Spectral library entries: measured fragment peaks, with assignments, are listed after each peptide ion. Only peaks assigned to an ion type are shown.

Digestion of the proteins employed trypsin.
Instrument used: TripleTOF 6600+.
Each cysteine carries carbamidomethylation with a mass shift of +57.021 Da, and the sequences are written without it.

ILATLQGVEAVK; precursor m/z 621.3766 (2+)
• mass=130.087;height=3 = y1-NH3
• mass=143.117;height=3 = int. AV-CO
• mass=147.112;height=6 = y1
• mass=171.113;height=5 = int. AV
• mass=199.180;height=35 = a2
• mass=227.175;height=40 = b2
• mass=246.182;height=3 = y2
• mass=298.212;height=15 = b3
• mass=317.217;height=5 = y3
• mass=371.265;height=3 = a4
• mass=381.249;height=8 = b4-H2O
• mass=399.262;height=8 = b4
• mass=446.267;height=6 = y4
• mass=472.774;height=3 = y9 2+
• mass=494.331;height=5 = b5-H2O
• mass=499.289;height=6 = y10-H2O 2+
• mass=508.293;height=3 = y10 2+
• mass=512.344;height=4 = b5
• mass=545.336;height=5 = y5
• mass=555.836;height=4 = y11-H2O 2+
• mass=564.837;height=4 = y11 2+
• mass=602.352;height=26 = y6
• mass=640.400;height=5 = b6
• mass=712.398;height=3 = y7-H2O
• mass=713.383;height=7 = y7-NH3
• mass=730.412;height=31 = y7
• mass=843.501;height=28 = y8
• mass=944.546;height=46 = y9
• mass=997.560;height=6 = y10-H2O
• mass=1015.580;height=100 = y10
• mass=1095.650;height=3 = b11
• mass=1128.674;height=13 = y11
Certainty: confident

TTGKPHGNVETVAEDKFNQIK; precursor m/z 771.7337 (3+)
• mass=130.084;height=2 = y1-NH3
• mass=147.112;height=5 = y1
• mass=186.124;height=22 = int. GK
• mass=203.104;height=6 = b2
• mass=260.130;height=4 = b3
• mass=260.203;height=4 = y2
• mass=370.203;height=2 = b4-H2O
• mass=397.201;height=2 = b8 2+
• mass=485.277;height=2 = b5
• mass=502.259;height=2 = b10-H2O 2+
• mass=502.305;height=4 = y4
• mass=546.797;height=4 = y9 2+
• mass=552.774;height=4 = b11-H2O 2+
• mass=561.785;height=5 = b11 2+
• mass=602.308;height=6 = b12-H2O 2+
• mass=646.851;height=7 = y11 2+
• mass=649.364;height=8 = y5
• mass=711.363;height=4 = b14 2+
• mass=765.720;height=6 = parent-H2O 3+
• mass=892.487;height=4 = y7
• mass=914.959;height=4 = y16 2+
• mass=963.491;height=48 = y17 2+
• mass=1021.525;height=11 = b10
• mass=1027.514;height=9 = b19 2+
• mass=1056.057;height=4 = y19 2+
• mass=1092.574;height=11 = y9
• mass=1292.707;height=4 = y11
• mass=1421.711;height=4 = b14
• mass=2167.066;height=4 = b20
• mass=2313.190;height=100 = parent
Certainty: confident